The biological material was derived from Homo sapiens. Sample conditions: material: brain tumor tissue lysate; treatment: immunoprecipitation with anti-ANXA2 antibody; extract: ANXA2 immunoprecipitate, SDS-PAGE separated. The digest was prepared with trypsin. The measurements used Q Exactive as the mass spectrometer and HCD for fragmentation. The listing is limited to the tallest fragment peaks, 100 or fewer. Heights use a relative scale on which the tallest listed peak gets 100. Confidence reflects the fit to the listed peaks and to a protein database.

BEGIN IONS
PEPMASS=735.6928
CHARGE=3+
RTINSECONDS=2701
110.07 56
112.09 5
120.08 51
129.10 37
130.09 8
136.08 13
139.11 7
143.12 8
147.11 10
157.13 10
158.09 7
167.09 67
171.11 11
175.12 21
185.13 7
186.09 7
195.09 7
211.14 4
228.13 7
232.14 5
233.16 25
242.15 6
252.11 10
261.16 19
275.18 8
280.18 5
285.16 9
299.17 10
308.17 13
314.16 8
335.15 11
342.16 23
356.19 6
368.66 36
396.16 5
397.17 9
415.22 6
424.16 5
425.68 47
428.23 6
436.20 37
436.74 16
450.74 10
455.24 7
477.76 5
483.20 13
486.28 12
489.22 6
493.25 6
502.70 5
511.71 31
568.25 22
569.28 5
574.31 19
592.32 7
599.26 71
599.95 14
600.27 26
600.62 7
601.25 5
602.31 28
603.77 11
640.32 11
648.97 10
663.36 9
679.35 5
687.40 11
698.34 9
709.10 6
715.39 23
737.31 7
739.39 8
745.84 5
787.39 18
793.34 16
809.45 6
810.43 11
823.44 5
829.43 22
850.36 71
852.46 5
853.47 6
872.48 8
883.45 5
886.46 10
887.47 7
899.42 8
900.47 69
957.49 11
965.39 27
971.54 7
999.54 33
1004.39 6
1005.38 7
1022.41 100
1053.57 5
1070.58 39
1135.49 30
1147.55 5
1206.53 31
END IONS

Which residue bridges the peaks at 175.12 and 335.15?
Observed 160.03, residue mass 160.03, matched to cysteine (C) with carbamidomethylation.

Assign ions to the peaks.
Imm-H at 110.07, Imm-R-NH3 at 112.09, Imm-F at 120.08, Imm-Y at 136.08, internal AV-CO at 143.12, internal AL-CO at 157.13, y1-NH3 at 158.09, internal GH-CO at 167.09, internal AV at 171.11, y1 at 175.12, internal AL at 185.13, internal NA at 186.09, internal GH at 195.09, internal LN at 228.13, a2 at 233.16, internal AVA at 242.15, internal GGH at 252.11, b2 at 261.16, internal H[+57.0215]L-CO at 280.18, internal NAV at 285.16, internal LNA at 299.17, internal H[+57.0215]L at 308.17, internal FH[+57.0215]-CO at 314.16, y2 at 335.15, internal FH[+57.0215] at 342.16, internal NAVA at 356.19, y5^2 at 368.66, y6^2 at 397.17, b6^2 at 415.22, y7^2 at 425.68, y3 at 436.20, b7^2 at 450.74, internal FH[+57.0215]L at 455.24, y8^2 at 483.20, internal FFH[+57.0215] at 489.22, internal H[+57.0215]LNA at 493.25, y9-H2O^2 at 502.70, y9^2 at 511.71, y10^2 at 568.25, internal FH[+57.0215]LN at 569.28, a4 at 574.31, y4 at 599.26, y16^3 at 599.95, b4 at 602.31, y11^2 at 603.77, y17^3 at 648.97, a5 at 687.40, b5 at 715.39, y14^2 at 745.84, y6 at 793.34, b6 at 829.43, y7 at 850.36, b7-NH3 at 883.45, y16^2 at 899.42, b7 at 900.47, y8 at 965.39, b8 at 999.54, y9-H2O at 1004.39, y9-NH3 at 1005.38, y9 at 1022.41, b9 at 1070.58, y10 at 1135.49, y11 at 1206.53

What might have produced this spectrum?
IFFH[+57.0215]LNAVALGDGGHYTC[+57.0215]R (0.90)